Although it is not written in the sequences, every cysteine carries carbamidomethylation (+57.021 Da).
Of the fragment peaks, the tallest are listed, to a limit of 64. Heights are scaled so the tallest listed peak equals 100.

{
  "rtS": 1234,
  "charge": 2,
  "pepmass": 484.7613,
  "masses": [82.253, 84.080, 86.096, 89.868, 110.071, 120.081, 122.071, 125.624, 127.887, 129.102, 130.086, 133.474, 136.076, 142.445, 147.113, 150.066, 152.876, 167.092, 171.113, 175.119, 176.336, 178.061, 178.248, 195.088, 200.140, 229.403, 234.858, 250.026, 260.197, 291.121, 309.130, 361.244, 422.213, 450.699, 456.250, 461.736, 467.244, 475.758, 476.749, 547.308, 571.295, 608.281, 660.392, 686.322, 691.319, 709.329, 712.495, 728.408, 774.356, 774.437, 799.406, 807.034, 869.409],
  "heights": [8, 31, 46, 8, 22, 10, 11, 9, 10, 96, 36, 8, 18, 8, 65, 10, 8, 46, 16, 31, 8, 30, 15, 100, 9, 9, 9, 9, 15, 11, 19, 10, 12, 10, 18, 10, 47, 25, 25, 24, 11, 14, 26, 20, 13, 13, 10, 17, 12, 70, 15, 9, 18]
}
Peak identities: 84.080 (K-NH3 immonium), 86.096 (L/I immonium), 110.071 (H immonium), 129.102 (y1-H2O), 130.086 (y1-NH3), 147.113 (y1), 167.092 (a2), 171.113 (internal LG), 195.088 (b2), 260.197 (y2), 291.121 (b3-H2O), 309.130 (b3), 361.244 (y3), 422.213 (b4), 456.250 (y8 2+), 475.758 (prec-H2O 2+), 547.308 (y5), 608.281 (b6), 660.392 (y6), 691.319 (b7-H2O), 709.329 (b7), 774.437 (y7)
Peptide: GHNLGETLK - very strong, 99%
Molecular formula: C41H69N13O14 | Monoisotopic mass: 967.5087 Da | Error: -0.7 ppm | Share of listed intensity explained: 63% | Backbone bonds with an ion: 7 of 8 | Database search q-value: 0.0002 | Peptide ends: one end was not made by the enzyme

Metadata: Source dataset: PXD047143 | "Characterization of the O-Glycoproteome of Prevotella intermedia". Taxonomy: Prevotella intermedia ATCC 25611 = DSM 20706. Experimental condition: strain: ATCC 25611. Digestion protease: trypsin. Acquisition instrument: Orbitrap Fusion Lumos.